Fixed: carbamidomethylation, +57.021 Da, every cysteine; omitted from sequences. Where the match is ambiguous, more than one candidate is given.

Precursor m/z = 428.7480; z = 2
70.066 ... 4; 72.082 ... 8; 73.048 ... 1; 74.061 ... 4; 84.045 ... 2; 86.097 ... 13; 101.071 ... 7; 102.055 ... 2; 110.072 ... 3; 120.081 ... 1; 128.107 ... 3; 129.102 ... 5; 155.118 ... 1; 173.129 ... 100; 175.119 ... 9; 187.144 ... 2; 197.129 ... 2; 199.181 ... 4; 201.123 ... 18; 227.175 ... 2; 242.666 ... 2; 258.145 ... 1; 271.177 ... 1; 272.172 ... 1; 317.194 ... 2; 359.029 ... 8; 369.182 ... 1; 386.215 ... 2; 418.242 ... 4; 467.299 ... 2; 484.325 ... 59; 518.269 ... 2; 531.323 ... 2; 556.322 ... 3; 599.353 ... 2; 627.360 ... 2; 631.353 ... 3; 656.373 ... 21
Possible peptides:
1) TVGDPVLR - confident
Chemical formula: C37H65N11O12
Calculated mass: 855.4814 Da
Error: +0.0 ppm
Matched intensity: 79%
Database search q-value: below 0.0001
Protein's organism: Frankia alni
Order not fixed by the main ion series: T1-V2, P5-L7
Ion assignments:
173.13	a(2)
484.33	y(4)
656.37	y(6)
201.12	b(2)
86.10	immonium L/I
175.12	y(1)
72.08	immonium V
74.06	a(1)
70.07	immonium P
467.30	y(4)-17
599.35	y(5)
197.13	internal-PV
242.67	y(4)(2+)
271.18	y(2)-17
258.15	b(3)

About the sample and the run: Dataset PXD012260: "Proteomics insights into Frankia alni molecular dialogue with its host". Species sampled: Frankia alni ACN14a. Sample conditions: strain: ACN14a. The protease here was trypsin. The spectra were recorded on Q Exactive.